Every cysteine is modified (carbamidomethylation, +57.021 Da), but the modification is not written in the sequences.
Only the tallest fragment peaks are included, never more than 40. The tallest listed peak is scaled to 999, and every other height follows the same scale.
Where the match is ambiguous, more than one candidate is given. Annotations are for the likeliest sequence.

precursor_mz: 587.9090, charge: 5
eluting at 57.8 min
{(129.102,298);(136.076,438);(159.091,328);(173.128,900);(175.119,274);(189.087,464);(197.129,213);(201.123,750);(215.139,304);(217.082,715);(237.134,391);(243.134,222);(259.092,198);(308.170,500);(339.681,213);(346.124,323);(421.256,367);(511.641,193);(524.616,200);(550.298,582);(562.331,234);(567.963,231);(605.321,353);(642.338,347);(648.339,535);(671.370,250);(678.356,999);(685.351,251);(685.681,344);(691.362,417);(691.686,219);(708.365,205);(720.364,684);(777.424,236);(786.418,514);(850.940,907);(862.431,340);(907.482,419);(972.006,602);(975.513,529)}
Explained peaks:
- 678.36: b6
- 850.94: y14^2
- 217.08: internal-ES
- 972.01: y16^2
- 550.30: b5
- 648.34: y16^3
- 786.42: y13^2
- 308.17: b3
- 189.09: internal-ES-CO
- 907.48: y15^2
- 237.13: b2
- 421.26: b4
- 605.32: y15^3
- 215.14: internal-LE-CO
- 175.12: y1
- 671.37: y11^2
- 777.42: b7
- 562.33: y5
- 243.13: internal-LE
- 339.68: b6^2
- 524.62: y13^3
Rank 1: VHALEQVSQELETQ(deam)LRMHLESKATR with an M+1 precursor
Confidence: 0.75
Alternative assignments: VHALEQVSQ(deam)ELETQ(deam)LRMHLESKATR (0.15)
Source protein: Phakinin (BFSP2, Q13515) | Protein's organism: Homo sapiens

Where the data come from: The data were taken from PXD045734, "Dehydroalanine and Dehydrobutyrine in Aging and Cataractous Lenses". In terms of species, the sample is from Homo sapiens. Recorded for this sample: material: lens fiber cells; extract: urea-insoluble fraction; lens region: outer nucleus. Protease for the digest: trypsin. Fragmentation: HCD; instrument: Q Exactive.